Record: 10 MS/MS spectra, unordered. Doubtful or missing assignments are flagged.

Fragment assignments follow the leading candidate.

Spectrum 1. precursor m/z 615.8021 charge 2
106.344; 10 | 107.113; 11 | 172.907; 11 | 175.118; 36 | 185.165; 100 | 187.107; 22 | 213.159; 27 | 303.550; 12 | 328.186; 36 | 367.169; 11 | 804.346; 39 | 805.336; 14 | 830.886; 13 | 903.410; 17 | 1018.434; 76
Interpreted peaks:
| m/z | ion |
|---|---|
| 175.118 | y1 |
| 804.346 | y6 |
| 903.410 | y7 |
| 1018.434 | y8 |
| 213.159 | b2 |
| 328.186 | b3 |
| 185.165 | a2 |
Best candidate: VLDVNE(me)NEER (0.15); else VLDVNENE(me)ER (0.15); else VLDVNENEE(me)R (0.15)
The site of the modification is ambiguous.

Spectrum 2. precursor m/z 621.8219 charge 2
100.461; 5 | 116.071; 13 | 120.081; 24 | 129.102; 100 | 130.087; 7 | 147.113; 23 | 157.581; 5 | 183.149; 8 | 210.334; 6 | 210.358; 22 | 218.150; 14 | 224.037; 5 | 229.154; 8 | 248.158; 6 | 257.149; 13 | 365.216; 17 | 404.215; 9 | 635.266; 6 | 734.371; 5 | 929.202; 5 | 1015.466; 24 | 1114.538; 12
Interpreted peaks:
| m/z | ion |
|---|---|
| 147.113 | y1 |
| 248.158 | y2 |
| 1015.466 | y8 |
| 1114.538 | y9 |
| 734.371 | b6 |
| 129.102 | y1-18 |
| 130.087 | y1-17 |
| 120.081 | Imm-F |
Best candidate: KVE(me)EAYNFTK (0.45); else KVEE(me)AYNFTK (0.45)
The site of the modification is ambiguous.

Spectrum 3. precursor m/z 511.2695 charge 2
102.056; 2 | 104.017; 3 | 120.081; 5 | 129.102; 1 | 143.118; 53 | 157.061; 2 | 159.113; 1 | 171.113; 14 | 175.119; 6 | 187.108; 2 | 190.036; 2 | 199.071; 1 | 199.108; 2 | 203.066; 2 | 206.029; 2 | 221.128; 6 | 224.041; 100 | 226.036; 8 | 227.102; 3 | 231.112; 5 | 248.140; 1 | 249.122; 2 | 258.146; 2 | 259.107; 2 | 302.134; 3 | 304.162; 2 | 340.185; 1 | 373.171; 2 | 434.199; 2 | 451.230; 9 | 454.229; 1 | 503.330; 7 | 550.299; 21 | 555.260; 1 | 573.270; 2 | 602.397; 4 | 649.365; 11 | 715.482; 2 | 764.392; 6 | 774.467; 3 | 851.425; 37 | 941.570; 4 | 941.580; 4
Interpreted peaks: -
Best candidate: no confident match

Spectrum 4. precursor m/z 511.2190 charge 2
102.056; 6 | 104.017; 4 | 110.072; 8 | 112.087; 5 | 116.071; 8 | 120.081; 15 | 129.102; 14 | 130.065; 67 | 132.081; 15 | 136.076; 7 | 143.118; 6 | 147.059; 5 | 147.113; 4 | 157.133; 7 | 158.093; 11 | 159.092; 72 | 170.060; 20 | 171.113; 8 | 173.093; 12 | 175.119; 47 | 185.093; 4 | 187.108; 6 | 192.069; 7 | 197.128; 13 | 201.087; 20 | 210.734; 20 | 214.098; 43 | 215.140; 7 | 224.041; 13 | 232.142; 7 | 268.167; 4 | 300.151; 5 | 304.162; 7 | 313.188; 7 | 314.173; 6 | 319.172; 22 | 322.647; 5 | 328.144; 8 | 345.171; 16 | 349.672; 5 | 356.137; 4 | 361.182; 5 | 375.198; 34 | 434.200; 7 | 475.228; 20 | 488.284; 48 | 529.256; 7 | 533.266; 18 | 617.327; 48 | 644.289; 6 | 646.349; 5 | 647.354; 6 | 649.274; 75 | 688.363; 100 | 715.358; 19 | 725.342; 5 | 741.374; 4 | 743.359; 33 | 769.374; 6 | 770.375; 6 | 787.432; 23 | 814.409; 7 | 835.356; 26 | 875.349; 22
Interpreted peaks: -
Best candidate: unknown

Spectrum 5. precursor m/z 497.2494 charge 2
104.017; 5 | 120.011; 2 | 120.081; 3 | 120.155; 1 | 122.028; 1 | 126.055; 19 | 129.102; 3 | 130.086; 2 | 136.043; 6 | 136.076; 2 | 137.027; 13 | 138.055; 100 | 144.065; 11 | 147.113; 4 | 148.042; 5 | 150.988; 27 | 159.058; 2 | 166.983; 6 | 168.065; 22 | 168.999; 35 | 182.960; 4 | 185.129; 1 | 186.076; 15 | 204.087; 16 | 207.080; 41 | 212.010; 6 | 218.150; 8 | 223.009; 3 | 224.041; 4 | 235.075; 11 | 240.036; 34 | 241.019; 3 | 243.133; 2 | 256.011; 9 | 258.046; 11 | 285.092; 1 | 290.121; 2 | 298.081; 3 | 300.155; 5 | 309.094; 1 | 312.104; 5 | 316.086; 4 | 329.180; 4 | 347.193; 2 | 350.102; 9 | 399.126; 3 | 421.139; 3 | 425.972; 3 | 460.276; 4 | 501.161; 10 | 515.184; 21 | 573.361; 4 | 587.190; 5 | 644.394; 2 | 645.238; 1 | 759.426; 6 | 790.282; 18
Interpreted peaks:
| m/z | ion |
|---|---|
| 147.113 | y1 |
| 218.150 | y2 |
| 347.193 | y3 |
| 460.276 | y4 |
| 573.361 | y5 |
| 644.394 | y6 |
| 759.426 | y7 |
| 235.075 | b2 |
| 350.102 | b3 |
| 421.139 | b4 |
| 129.102 | y1-18 |
| 130.086 | y1-17 |
| 329.180 | y3-18 |
| 136.043 | a1 |
| 207.080 | a2 |
Best candidate: M(diox)ADAILEAK (0.70)

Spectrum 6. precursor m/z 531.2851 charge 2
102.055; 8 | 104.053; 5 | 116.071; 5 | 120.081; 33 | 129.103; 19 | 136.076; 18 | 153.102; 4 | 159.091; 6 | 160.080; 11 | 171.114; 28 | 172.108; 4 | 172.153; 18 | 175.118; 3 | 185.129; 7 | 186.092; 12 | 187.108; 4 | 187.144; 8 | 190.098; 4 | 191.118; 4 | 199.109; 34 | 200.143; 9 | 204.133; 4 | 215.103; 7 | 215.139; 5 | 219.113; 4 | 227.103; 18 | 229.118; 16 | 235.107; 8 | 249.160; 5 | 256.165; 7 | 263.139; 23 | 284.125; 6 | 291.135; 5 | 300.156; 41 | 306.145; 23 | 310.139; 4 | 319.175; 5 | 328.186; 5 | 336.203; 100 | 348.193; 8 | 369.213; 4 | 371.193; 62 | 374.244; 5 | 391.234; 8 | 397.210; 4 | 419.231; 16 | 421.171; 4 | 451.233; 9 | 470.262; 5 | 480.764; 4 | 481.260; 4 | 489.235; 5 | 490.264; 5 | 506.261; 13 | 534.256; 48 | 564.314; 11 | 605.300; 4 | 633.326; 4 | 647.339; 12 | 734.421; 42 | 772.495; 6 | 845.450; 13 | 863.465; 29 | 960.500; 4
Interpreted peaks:
| m/z | ion |
|---|---|
| 336.203 | y2 |
| 451.233 | y3 |
| 564.314 | y4 |
| 734.421 | y6 |
| 863.465 | y7 |
| 480.764 | y8(2+) |
| 199.109 | b2 |
| 172.108 | y1-17 |
| 319.175 | y2-17 |
| 845.450 | y7-18 |
| 310.139 | b3-18 |
| 171.114 | a2 |
| 300.156 | a3 |
| 227.103 | internal PE |
| 229.118 | internal LD |
| 284.125 | internal PEG |
| 397.210 | internal PEGL |
| 102.055 | Imm-E |
| 120.081 | Imm-F |
Best candidate: TPEGLLDFR(me) (0.85)

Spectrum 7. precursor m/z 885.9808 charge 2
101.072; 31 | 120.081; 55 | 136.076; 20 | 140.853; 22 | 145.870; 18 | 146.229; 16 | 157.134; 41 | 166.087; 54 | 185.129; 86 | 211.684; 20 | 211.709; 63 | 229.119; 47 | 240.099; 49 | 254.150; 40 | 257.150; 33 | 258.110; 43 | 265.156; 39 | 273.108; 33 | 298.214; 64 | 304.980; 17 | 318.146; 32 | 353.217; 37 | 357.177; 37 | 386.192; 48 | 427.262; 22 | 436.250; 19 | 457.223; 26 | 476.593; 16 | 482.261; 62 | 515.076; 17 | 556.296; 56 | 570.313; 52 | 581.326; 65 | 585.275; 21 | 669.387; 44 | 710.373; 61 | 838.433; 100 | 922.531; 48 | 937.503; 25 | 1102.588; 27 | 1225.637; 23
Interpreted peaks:
| m/z | ion |
|---|---|
| 166.087 | y1 |
| 265.156 | y2 |
| 1102.588 | y10 |
| 185.129 | b2 |
| 298.214 | b3 |
| 427.262 | b4 |
| 570.313 | b5 |
| 669.387 | b6 |
| 922.531 | b9 |
| 157.134 | a2 |
| 254.150 | internal VPG |
| 357.177 | internal VEQ |
| 386.192 | internal LEE(me) |
| 482.261 | internal PGVVE |
| 101.072 | Imm-Q |
| 120.081 | Imm-F |
Best candidate: ALLEE(me)VPGVVEVEQVF (0.80); else ALLE(me)EVPGVVEVEQVF (0.10)
The site of the modification is ambiguous.

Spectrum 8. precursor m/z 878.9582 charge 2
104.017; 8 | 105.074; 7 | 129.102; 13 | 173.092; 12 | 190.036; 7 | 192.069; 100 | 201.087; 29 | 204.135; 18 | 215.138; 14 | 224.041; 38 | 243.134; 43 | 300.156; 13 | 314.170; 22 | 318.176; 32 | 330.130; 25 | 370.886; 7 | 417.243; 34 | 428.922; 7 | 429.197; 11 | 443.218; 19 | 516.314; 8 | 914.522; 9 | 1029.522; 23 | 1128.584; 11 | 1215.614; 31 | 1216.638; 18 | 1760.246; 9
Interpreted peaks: -
Best candidate: no confident match

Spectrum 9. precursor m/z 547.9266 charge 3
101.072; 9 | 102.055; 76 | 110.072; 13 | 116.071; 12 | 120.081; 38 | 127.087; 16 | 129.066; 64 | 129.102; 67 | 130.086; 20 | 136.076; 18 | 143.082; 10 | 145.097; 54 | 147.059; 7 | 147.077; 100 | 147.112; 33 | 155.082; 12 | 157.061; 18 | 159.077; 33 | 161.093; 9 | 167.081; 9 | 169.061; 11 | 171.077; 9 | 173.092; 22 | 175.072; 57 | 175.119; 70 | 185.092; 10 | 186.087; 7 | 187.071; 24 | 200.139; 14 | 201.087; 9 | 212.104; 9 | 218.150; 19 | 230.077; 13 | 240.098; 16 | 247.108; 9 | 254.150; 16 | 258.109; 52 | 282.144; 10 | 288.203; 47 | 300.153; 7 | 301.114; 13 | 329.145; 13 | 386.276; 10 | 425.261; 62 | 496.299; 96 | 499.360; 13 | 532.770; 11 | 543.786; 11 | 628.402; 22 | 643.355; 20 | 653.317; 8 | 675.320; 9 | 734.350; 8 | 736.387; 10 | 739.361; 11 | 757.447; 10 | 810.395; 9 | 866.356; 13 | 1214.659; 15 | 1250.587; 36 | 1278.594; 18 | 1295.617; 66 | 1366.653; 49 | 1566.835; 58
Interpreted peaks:
| m/z | ion |
|---|---|
| 175.119 | y1 |
| 288.203 | y2 |
| 425.261 | y3 |
| 496.299 | y4 |
| 1295.617 | y11 |
| 1366.653 | y12 |
| 734.350 | y13(2+) |
| 175.072 | b2 |
| 653.317 | y5-17 |
| 1278.594 | y11-17 |
| 675.320 | y12-17(2+) |
| 157.061 | b2-18 |
| 258.109 | b3-18 |
| 329.145 | b4-18 |
| 147.077 | a2 |
| 145.097 | internal TA-28 |
| 155.082 | internal TA-18 |
| 159.077 | internal DA-28 |
| 169.061 | internal AN[-17.0265] |
| 173.092 | internal TA |
| 187.071 | internal DA |
| 200.139 | internal AK |
| 110.072 | Imm-H |
Best candidate: SSTAKDAN[-17.0265]DVC[+71.0371]AHIR (0.35)

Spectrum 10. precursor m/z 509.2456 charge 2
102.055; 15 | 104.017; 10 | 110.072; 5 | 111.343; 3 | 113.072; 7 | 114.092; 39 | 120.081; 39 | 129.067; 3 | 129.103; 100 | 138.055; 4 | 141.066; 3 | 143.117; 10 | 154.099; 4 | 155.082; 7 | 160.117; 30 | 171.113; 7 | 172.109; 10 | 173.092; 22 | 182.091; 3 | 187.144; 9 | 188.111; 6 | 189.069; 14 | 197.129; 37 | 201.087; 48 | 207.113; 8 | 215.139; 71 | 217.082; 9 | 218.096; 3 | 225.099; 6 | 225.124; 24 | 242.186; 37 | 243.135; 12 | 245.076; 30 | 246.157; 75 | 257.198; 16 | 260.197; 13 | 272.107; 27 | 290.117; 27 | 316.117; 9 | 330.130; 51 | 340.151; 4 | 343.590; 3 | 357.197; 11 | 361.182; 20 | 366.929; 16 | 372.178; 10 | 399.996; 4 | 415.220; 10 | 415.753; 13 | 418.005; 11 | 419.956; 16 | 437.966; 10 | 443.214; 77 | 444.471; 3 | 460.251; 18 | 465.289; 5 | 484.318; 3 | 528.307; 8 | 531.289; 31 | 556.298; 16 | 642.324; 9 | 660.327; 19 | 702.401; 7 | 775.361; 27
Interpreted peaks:
| m/z | ion |
|---|---|
| 246.157 | y2 |
| 361.182 | y3 |
| 460.251 | y4 |
| 531.289 | y5 |
| 660.327 | y6 |
| 775.361 | y7 |
| 243.135 | b2 |
| 172.109 | y1-17 |
| 642.324 | y6-18 |
| 225.124 | b2-18 |
| 340.151 | b3-18 |
| 102.055 | a1 |
| 215.139 | a2 |
| 316.117 | internal DEA |
Best candidate: ELDEAVDGR(me) (0.90)

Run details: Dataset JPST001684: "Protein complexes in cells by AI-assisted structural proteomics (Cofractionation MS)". In terms of species, the sample is from Bacillus subtilis subsp. subtilis str. 168. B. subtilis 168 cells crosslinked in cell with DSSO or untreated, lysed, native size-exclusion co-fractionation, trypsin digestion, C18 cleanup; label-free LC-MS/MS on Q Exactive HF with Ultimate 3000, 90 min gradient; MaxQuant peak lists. Protease for the digest: trypsin.